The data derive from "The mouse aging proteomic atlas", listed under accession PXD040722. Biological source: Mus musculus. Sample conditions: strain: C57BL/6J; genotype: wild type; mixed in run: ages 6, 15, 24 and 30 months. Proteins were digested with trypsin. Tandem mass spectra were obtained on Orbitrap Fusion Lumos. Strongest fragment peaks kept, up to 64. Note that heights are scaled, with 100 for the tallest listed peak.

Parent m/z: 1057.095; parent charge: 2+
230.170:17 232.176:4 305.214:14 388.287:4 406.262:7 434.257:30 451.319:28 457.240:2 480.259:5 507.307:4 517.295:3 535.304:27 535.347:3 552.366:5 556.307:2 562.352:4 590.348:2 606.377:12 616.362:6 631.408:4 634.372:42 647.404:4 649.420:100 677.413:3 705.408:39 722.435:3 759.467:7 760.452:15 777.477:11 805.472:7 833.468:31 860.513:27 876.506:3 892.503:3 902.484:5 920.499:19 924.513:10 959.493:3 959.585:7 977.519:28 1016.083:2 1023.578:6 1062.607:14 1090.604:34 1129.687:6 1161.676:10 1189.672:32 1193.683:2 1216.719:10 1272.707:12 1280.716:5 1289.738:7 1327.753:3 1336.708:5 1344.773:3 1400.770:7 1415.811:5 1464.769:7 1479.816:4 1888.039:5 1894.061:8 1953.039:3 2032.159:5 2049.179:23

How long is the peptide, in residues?
The peptide has 14 residues.

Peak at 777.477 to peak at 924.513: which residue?
Measured gap 147.036 versus residue mass 147.035: a match to methionine (M) with oxidation.

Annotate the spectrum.
y1+ +K[TMTpro] (451.319) | y2+ +T (552.366) | y3+ +P (649.420) | y4+ +Q (777.477) | y5+ +M[Oxidation] (924.513) | y6+ +V (1023.578) | y8+ +GL (1193.683) | y9+ +S (1280.716) | y11+ +AQ (1479.816) | b1+ +[TMTpro]-E (434.257) | b2+ +T (535.304) | b3+ +V (634.372) | b4+ +A (705.408) | b5+ +Q (833.468) | b6+ +S (920.499) | b7+ +G (977.519) | b8+ +L (1090.604) | b9+ +V (1189.672) | b10+ +M[Oxidation] (1336.708) | b11+ +Q (1464.769) | y3-H2O+ (631.408) | y4-H2O+ (759.467) | y4-NH3+ (760.452) | y5-CH4SO+ (860.513) | y6-CH4SO+ (959.585) | y8-CH4SO+ (1129.687) | y9-CH4SO+ (1216.719) | y10-CH4SO+ (1344.773) | y11-CH4SO+ (1415.811) | b2-H2O+ (517.295) | b3-H2O+ (616.362) | b6-H2O+ (902.484) | b10-CH4SO+ (1272.707) | b11-CH4SO+ (1400.770) | a1+ (406.262) | a2+ (507.307) | a3+ (606.377) | a4+ (677.413) | a5+ (805.472) | a6+ (892.503) | a8+ (1062.607) | a9+ (1161.676) | cleaved tag (305.214)

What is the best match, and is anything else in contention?
[TMTpro]-ETVAQSGLVM[Oxidation]QPTK[TMTpro]
Probability correct: 0.99

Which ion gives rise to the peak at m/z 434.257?
At m/z 434.257: b1+, corresponding to the first residue (E), charge 1+.

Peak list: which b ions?
b1, b2, b3, b4, b5, b6, b7, b8, b9, b10 and b11.